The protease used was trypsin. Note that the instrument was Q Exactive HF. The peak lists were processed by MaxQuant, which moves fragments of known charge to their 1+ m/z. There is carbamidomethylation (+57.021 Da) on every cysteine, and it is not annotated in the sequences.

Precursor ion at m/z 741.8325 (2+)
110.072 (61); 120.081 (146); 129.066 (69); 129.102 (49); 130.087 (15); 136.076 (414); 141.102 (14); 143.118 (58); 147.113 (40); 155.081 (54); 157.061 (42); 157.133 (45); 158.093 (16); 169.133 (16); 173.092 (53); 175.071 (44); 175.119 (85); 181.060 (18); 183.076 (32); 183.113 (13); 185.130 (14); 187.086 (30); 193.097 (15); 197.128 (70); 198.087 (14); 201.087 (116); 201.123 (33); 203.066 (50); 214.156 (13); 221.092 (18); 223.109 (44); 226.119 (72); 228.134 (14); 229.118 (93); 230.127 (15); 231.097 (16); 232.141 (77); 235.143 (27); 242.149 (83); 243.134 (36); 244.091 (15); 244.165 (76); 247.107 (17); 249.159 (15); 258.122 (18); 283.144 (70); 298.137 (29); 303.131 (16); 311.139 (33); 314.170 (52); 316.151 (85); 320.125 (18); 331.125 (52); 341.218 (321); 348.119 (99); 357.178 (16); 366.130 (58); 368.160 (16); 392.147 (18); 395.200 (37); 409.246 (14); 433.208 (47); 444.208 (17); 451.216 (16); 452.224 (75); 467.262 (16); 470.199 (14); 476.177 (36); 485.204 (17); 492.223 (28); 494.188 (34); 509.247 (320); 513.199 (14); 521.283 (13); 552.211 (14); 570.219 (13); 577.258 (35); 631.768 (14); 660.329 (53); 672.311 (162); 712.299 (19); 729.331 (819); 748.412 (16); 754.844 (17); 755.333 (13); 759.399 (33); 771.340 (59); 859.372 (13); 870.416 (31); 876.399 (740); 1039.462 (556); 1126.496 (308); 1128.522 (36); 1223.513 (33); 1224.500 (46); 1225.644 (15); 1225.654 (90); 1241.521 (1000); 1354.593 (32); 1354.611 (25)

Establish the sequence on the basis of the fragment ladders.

The neutral mass of the precursor (m/z 741.8325, 2+) is 1481.650 Da.

The y ladder begins at 19.018 (water plus a proton) and is read from the C-terminus:
y1 175.119: +156.101 = R
y2 232.141: +57.022 = G
y3 395.200: +163.059 = Y
y4 452.224: +57.024 = G
y5 509.247: +57.023 = G
y6 672.311: +163.064 = Y
y7 729.331: +57.020 = G
y8 876.399: +147.068 = F
y9 1039.462: +163.063 = Y
y10 1126.496: +87.034 = S
y11 1241.521: +115.025 = maybe D
y12 1354.611: +113.090 = L/I
Subtracting the last y ion from MH+: 128.05 = a gap (could be Q, or A + G, in either order)

Reading from the N-terminal end, the b series starts at a proton (1.007):
b ion 129.066: +128.059 = a gap (could be Q, or A + G, in either order)
b ion 242.149: +113.083 = L/I
b ion 357.178: +115.029 = maybe D
b ion 444.208: +87.030 = S

So far the sequence reads [128.059 Da]L[115.029 Da]SYFGYGGYGR, with masses in place of the unread parts. L is written for L/I.

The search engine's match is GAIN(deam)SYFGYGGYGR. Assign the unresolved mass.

- GA: calculated 128.059, observed 128.059
- N(deam): calculated 115.027, observed 115.029
Calculated mass 1481.658 Da; observed 1481.650 Da.

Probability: 0.99
Marked peaks: {"1241.52": "y11", "729.33": "y7", "876.40": "y8", "1039.46": "y9", "136.08": "Imm-Y", "509.25": "y5", "1126.50": "y10", "672.31": "y6", "120.08": "Imm-F", "348.12": "internal N(deam)SY-H2O", "229.12": "internal IN(deam)", "316.15": "internal IN(deam)S", "175.12": "y1", "242.15": "b3", "232.14": "y2", "452.22": "y4", "283.14": "internal YF-CO", "129.07": "b2", "366.13": "internal N(deam)SY", "203.07": "internal N(deam)S", "1224.50": "y11-NH3", "157.13": "internal AI-CO", "175.07": "internal N(deam)S-CO", "395.20": "y3", "201.12": "internal IN(deam)-CO", "311.14": "internal YF", "1223.51": "y11-H2O", "298.14": "internal IN(deam)S-H2O", "492.22": "y5-NH3", "1354.61": "y12", "712.30": "y7-NH3", "221.09": "internal GY", "444.21": "b5", "357.18": "b4", "368.16": "internal YFG", "158.09": "y1-NH3", "193.10": "internal GY-CO", "513.20": "internal N(deam)SYF", "185.13": "internal AI", "859.37": "y8-NH3", "214.16": "a3"}